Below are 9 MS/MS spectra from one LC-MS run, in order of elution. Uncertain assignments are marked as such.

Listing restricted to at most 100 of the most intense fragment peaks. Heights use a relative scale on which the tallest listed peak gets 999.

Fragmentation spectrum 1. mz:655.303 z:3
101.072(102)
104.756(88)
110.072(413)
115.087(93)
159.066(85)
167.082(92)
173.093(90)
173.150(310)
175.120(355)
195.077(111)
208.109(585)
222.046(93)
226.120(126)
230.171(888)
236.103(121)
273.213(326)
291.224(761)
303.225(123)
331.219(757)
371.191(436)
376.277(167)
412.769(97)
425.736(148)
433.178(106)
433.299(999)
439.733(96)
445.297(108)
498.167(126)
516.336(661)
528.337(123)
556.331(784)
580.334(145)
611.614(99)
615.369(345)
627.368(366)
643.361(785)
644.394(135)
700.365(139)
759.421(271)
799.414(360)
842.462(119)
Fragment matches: 433.299 y2 | 230.171 tag ion | 643.361 b4 | 556.331 b3 | 331.219 b1 | 516.336 y3-CH4SO | 799.414 b6-H3PO4 | 615.369 a4 | 759.421 y5-CH4SO | 376.277 y1 | 580.334 y3 | 644.394 y4-CH4SO | 303.225 a1 | 528.337 a3 | 101.072 immonium Q
Best candidate: (+229.16)-TPQSSS(+79.97)PM(+15.99)DQM(+15.99)GK(+229.16)
Chance of being right: 70%
Close rivals: (+229.16)-TPQSS(+79.97)SPM(+15.99)DQM(+15.99)GK(+229.16), probability 25%

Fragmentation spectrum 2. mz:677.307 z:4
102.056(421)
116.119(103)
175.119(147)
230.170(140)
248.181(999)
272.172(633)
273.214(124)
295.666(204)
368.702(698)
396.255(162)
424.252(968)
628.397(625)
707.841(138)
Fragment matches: nothing assigned
Best candidate: unassigned

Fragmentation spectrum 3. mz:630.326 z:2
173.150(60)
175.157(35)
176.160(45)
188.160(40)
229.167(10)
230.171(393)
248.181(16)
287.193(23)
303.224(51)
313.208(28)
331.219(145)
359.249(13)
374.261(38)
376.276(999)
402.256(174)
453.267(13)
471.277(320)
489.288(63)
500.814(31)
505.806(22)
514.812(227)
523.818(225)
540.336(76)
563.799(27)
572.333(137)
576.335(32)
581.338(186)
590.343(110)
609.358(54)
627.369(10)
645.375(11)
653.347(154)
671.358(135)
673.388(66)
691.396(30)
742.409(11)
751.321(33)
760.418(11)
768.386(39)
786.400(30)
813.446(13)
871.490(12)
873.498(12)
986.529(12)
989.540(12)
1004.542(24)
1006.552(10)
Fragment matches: nothing assigned
Best candidate: unknown

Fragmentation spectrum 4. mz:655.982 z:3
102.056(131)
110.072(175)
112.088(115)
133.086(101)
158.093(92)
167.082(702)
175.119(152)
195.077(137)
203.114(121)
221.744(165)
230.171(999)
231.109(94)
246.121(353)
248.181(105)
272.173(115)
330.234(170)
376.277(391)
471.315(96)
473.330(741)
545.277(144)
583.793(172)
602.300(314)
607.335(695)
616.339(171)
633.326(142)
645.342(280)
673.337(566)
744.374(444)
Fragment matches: 230.171 tag ion | 473.330 y2 | 673.337 b4 | 744.374 b5 | 376.277 y1 | 602.300 b3 | 645.342 a4 | 102.056 immonium E
Best candidate: (+229.16)-EDQAAPEPS(+79.97)C(+57.02)VPK(+229.16)
Chance of being right: 65%
Close rivals: none

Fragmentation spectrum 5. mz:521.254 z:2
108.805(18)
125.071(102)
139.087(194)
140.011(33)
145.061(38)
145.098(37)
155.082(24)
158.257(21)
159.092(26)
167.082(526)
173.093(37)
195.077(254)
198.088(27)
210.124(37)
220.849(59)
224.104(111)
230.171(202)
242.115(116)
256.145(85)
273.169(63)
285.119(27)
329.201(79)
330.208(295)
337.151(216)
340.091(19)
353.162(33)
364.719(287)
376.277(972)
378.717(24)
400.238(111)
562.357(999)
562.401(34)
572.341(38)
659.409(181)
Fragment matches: nothing assigned
Best candidate: unidentified

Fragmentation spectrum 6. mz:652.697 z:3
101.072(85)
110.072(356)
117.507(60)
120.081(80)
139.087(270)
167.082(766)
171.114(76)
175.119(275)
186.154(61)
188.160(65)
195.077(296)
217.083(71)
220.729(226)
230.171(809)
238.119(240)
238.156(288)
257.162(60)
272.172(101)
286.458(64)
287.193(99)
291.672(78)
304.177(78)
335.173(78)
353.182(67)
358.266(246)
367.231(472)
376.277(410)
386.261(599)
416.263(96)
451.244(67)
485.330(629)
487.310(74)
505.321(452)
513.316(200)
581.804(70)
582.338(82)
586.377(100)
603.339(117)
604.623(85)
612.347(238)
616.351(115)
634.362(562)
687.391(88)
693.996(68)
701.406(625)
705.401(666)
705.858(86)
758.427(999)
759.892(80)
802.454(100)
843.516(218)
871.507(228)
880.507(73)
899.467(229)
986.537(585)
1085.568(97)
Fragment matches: 758.427 b6 | 230.171 tag ion | 485.330 a3 | 376.277 y1 | 358.266 y1-H2O | 687.391 b5 | 101.072 immonium Q | 487.310 y2-NH3
Best candidate: (+229.16)-SVPSSARILT(+79.97)MQK(+229.16)
Chance of being right: 60%
Close rivals: none

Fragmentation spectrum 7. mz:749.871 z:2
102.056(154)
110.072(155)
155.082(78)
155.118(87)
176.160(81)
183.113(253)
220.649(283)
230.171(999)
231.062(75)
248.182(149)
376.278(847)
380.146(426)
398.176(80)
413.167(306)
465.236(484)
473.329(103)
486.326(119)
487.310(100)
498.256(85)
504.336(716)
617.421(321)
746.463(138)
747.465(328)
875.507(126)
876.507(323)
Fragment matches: 230.171 tag ion | 376.278 y1 | 504.336 y2 | 617.421 y3 | 102.056 immonium E | 746.463 y4 | 875.507 y5 | 486.326 y2-H2O | 487.310 y2-NH3
Best candidate: (+42.01)-MAS(+79.97)VLEELQK(+229.16)
Chance of being right: 80%
Close rivals: none

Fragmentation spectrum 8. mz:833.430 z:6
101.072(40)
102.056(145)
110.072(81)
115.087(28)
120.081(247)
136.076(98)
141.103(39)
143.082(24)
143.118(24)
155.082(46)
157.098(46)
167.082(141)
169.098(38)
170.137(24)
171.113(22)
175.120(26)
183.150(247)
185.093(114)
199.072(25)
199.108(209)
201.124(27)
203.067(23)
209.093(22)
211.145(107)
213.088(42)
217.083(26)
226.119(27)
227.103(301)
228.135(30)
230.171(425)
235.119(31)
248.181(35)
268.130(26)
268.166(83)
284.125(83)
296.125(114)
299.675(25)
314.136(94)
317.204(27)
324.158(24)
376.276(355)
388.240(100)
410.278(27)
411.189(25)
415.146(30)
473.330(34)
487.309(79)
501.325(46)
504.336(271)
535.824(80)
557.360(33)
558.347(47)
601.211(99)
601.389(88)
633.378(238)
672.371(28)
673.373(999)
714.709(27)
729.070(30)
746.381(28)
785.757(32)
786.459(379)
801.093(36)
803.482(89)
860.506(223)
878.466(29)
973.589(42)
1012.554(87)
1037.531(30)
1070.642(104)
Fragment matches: nothing assigned
Best candidate: not identified

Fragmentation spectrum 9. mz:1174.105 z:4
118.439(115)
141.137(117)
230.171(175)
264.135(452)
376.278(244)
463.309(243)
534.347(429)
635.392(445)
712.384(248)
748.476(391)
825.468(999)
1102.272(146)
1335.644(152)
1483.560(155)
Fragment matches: nothing assigned
Best candidate: no confident match

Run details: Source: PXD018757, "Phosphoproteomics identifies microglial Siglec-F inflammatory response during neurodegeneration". The material is from Mus musculus. Experimental condition: method: TMT labelled, phosphopeptide enrichment, LC-MS/MS. The enzyme used for digestion was trypsin. Fragment ions were generated by HCD.